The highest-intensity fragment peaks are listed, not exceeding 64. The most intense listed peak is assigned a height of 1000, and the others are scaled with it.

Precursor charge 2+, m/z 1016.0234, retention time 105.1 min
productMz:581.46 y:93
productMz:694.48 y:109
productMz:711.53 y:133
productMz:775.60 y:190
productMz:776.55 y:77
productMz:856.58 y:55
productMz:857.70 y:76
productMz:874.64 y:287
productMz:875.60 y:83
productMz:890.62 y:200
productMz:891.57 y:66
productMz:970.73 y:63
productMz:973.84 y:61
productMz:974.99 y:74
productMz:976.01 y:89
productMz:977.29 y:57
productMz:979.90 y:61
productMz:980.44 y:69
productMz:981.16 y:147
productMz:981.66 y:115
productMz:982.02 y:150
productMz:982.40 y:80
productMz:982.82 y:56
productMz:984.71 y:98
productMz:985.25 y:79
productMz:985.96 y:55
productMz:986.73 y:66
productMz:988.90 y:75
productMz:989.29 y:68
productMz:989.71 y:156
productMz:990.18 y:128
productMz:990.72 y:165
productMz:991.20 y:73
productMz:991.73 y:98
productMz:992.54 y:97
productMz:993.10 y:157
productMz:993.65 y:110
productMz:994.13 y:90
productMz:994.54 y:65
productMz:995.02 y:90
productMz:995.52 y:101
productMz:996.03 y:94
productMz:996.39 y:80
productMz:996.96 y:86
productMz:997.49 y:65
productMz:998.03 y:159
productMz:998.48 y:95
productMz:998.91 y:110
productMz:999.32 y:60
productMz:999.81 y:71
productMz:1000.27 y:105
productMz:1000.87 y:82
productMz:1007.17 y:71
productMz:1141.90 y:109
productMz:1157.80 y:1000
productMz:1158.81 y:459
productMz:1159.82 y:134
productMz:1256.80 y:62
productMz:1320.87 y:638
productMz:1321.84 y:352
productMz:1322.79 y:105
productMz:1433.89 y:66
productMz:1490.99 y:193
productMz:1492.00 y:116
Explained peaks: {"775.60": "y7", "890.62": "y8", "989.71": "y9", "1157.80": "y11", "1320.87": "y12", "1433.89": "y13", "1490.99": "y14", "711.53": "b7", "874.64": "b8", "1141.90": "b11", "1256.80": "b12", "581.46": "b6-NH3", "694.48": "b7-NH3", "856.58": "b8-H2O", "857.70": "b8-NH3", "1007.17": "parent-H2O++", "776.55": "y7 iso1", "875.60": "b8 iso1", "891.57": "y8 iso1", "1158.81": "y11 iso1", "1321.84": "y12 iso1", "1492.00": "y14 iso1"}
Proposed sequence: QVAELGIYPAVDPLDSTSR (prob. 90%)
PTMs: none
Chemical formula: C89H143N23O31
Precursor error: +0.1 ppm
Backbone bonds with an ion: 7 of 18
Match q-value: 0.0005
Neutral mass: 2030.032 Da

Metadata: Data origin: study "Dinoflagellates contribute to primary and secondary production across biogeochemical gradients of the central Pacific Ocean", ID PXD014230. Conditions of this sample: organism: marine plankton community; material: particulate biomass on filter; setting: 300 m depth; station: 5. Proteins were digested with trypsin. Instrument: Orbitrap Fusion. Expect fragment mass errors of up to 0.5 m/z.